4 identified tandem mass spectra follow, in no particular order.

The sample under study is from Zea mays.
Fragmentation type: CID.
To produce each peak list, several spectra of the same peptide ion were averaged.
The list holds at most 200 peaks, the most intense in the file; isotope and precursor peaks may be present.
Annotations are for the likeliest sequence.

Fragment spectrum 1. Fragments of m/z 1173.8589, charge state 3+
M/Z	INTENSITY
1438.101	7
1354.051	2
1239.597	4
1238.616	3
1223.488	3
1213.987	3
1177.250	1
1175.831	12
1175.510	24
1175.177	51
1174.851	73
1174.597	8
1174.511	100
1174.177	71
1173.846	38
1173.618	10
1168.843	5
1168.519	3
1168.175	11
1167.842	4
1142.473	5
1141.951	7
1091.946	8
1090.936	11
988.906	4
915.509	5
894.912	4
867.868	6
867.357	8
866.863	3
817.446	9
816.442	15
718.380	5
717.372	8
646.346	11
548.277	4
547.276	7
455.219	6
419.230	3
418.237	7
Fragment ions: 418.237 [y4]; 547.276 [y5]; 646.346 [y6]; 717.372 [y7]; 816.442 [y8]; 915.509 [y9]; 1238.616 [y11]; 866.863 [b14++]; 988.906 [b16++]; 1090.936 [b18++]; 1213.987 [b20-H2O++]; 1167.842 [p-H2O+++]; 1168.175 [p-NH3+++]; 1173.846 [p+++]; 548.277 [y5 isotope]; 718.380 [y7 isotope]; 817.446 [y8 isotope]; 1168.519 [p-NH3+++ isotope]; 1168.843 [p-NH3+++ 2nd isotope]; 1174.177 [p+++ isotope]; 1174.511 [p+++ 2nd isotope]; 1174.851 [p+++ 3rd isotope]
Top candidate: FTYNC(cam)DGHTFNYLVEDGFTYC(cam)VVAVESVGR 0.90
Calculated mass: 3518.5547 Da; Order not shown by the fragments: F1-V14, E15-D16, G17-F18, Y20-C21, S27-R30

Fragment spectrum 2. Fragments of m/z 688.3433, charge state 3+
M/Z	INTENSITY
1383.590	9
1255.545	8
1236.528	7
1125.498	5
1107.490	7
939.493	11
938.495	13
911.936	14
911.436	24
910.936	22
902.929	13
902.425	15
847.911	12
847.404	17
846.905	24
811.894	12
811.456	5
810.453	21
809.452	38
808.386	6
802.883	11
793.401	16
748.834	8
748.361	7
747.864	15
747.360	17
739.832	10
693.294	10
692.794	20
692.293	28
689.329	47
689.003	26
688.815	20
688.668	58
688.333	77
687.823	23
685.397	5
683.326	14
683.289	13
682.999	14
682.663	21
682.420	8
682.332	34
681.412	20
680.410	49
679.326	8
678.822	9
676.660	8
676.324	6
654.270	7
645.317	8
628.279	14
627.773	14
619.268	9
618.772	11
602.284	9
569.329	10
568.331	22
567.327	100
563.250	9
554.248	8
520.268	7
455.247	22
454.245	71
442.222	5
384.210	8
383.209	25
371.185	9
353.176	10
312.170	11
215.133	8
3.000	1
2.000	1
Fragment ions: 312.170 [y2]; 383.209 [y3]; 454.245 [y4]; 567.327 [y5]; 680.410 [y6]; 809.452 [y7]; 938.495 [y8]; 520.268 [y9++]; 747.360 [y13++]; 846.905 [y15++]; 910.936 [y16++]; 645.317 [y17+++]; 371.185 [b3]; 442.222 [b4]; 808.386 [b7]; 1125.498 [b10]; 563.250 [b10++]; 627.773 [b11++]; 1383.590 [b12]; 692.293 [b12++]; 748.834 [b13++]; 902.425 [y16-NH3++]; 353.176 [b3-H2O]; 1107.490 [b10-H2O]; 554.248 [b10-H2O++]; 1236.528 [b11-H2O]; 618.772 [b11-H2O++]; 683.289 [b12-H2O++]; 739.832 [b13-H2O++]; 215.133 [a2]; 682.332 [p-H2O+++]; 688.333 [p+++]; 384.210 [y3 isotope]; 455.247 [y4 isotope]; 568.331 [y5 isotope]; 569.329 [y5 2nd isotope]; 619.268 [b11-H2O++ isotope]; 628.279 [b11++ isotope]; 681.412 [y6 isotope]; 682.420 [y6 2nd isotope]; 682.663 [p-H2O+++ isotope]; 682.999 [p-H2O+++ 2nd isotope]; 683.326 [p-H2O+++ 3rd isotope]; 688.668 [p+++ isotope]; 689.003 [p+++ 2nd isotope]; 689.329 [p+++ 3rd isotope]; 692.794 [b12++ isotope]; 693.294 [b12++ 2nd isotope]; 747.864 [y13++ isotope]; 748.361 [y13++ 2nd isotope]; 810.453 [y7 isotope]; 811.456 [y7 2nd isotope]; 847.404 [y15++ isotope]; 847.911 [y15++ 2nd isotope]; 902.929 [y16-NH3++ isotope]; 911.436 [y16++ isotope]; 911.936 [y16++ 2nd isotope]; 939.493 [y8 isotope]
Top candidate: ELQAQHTTDTEELLAAHR 0.99
Calculated mass: 2062.0079 Da; Order not shown by the fragments: H6-T7, T8-D9, H17-R18

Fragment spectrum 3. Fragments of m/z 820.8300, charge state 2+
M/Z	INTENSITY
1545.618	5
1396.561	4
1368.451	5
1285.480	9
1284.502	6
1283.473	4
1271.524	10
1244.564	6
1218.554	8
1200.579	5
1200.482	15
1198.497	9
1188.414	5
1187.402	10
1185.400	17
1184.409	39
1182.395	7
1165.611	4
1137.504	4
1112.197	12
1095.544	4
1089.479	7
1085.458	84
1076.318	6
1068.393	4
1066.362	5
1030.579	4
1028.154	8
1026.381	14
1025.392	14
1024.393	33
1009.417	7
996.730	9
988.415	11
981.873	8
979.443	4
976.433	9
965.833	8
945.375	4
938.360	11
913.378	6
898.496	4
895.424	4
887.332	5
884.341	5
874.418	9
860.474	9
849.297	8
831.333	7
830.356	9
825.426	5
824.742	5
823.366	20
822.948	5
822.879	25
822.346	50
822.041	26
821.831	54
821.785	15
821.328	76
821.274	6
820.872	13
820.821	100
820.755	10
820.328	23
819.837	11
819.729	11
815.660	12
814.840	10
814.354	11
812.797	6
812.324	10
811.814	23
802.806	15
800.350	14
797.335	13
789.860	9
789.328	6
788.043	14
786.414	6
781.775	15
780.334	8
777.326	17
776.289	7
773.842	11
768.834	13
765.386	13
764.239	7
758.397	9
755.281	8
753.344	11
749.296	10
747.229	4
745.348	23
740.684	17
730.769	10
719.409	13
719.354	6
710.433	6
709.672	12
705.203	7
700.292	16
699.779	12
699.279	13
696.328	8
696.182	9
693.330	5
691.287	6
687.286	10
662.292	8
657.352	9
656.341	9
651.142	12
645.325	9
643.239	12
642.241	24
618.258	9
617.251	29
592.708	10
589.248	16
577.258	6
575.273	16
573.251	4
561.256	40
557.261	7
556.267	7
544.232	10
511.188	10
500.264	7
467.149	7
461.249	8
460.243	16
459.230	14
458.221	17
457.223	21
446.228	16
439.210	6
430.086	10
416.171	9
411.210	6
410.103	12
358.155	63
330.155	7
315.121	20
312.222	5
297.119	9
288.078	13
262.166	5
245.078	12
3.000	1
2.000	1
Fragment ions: 460.243 [y4]; 575.273 [y5]; 662.292 [y6]; 777.326 [y7]; 1024.393 [y9]; 1184.409 [y10]; 592.708 [y10++]; 1283.473 [y11]; 642.241 [y11++]; 1396.561 [y12]; 245.078 [b2]; 358.155 [b3]; 457.223 [b4]; 617.251 [b5]; 1066.362 [b9]; 557.261 [y5-H2O]; 439.210 [b4-H2O]; 330.155 [a3]; 589.248 [a5]; 811.814 [p-H2O++]; 820.821 [p++]; 461.249 [y4 isotope]; 618.258 [b5 isotope]; 812.324 [p-H2O++ isotope]; 821.328 [p++ isotope]; 821.831 [p++ 2nd isotope]; 822.346 [p++ 3rd isotope]; 1025.392 [y9 isotope]; 1026.381 [y9 2nd isotope]; 1185.400 [y10 isotope]
Top candidate: EDIVC(cam)SC(cam)DSDGEVR 0.99
Calculated mass: 1639.6454 Da; Order not shown by the fragments: E1-D2, S6-C7, G11-R14

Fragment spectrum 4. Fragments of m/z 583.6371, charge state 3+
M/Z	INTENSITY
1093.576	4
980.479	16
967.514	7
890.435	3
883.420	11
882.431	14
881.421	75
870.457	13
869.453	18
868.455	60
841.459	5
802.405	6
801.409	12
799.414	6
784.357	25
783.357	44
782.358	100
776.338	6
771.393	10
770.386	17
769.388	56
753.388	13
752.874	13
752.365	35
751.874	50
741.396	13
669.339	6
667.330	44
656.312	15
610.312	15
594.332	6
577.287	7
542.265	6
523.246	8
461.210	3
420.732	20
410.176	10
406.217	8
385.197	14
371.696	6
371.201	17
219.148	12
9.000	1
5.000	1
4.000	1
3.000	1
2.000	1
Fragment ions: 406.217 [y4]; 610.312 [y6]; 667.330 [y7]; 782.358 [y8]; 881.421 [y9]; 980.479 [y10]; 1093.576 [y11]; 751.874 [y15++]; 801.409 [y16++]; 542.265 [b5]; 656.312 [b6]; 769.388 [b7]; 385.197 [b7++]; 868.455 [b8]; 967.514 [b9]; 752.365 [b7-NH3]; 219.148 [a2]; 741.396 [a7]; 410.176 [internal TGHN]; 770.386 [b7 isotope]; 771.393 [b7 2nd isotope]; 783.357 [y8 isotope]; 784.357 [y8 2nd isotope]; 869.453 [b8 isotope]; 870.457 [b8 2nd isotope]; 882.431 [y9 isotope]; 883.420 [y9 2nd isotope]
Top candidate: FVTGHNLVVDGGFTASK 0.99
Calculated mass: 1747.8893 Da; Order not shown by the fragments: T3-H5, G12-F13, T14-K17